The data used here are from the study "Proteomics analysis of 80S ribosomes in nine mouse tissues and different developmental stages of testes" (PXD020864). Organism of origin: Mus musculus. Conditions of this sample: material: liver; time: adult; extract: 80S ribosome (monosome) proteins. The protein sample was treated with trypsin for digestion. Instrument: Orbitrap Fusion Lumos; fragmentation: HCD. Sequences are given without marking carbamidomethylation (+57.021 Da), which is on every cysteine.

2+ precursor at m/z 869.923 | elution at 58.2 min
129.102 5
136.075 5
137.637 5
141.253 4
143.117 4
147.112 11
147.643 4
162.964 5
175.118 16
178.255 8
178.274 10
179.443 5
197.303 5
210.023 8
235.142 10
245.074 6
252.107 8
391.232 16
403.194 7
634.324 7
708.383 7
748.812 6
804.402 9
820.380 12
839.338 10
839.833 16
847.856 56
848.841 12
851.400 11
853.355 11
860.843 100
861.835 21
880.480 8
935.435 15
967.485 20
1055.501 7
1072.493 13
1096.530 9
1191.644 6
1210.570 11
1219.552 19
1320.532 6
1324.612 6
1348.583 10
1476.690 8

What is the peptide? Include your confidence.
- VYGTVFHMNQGNPFK (99%)

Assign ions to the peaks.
[(1219.552, "y10"), (391.232, "y3"), (935.435, "b8"), (1072.493, "y9"), (820.380, "y14++"), (147.112, "y1"), (1348.583, "b12"), (235.142, "a2"), (804.402, "b7"), (1476.690, "y13"), (403.194, "b4-H2O"), (129.102, "y1-H2O"), (136.075, "immonium Y")]

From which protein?
Glycine N-acyltransferase-like protein (Gm4952, Q5FW57), residues 27 to 41.

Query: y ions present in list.
y1, y3, y9, y10, y13 and y14.

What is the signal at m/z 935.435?
m/z 935.435 is labelled b8, which refers to the first 8 residues (VYGTVFHM), charge 1+.

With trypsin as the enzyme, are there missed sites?
No missed sites.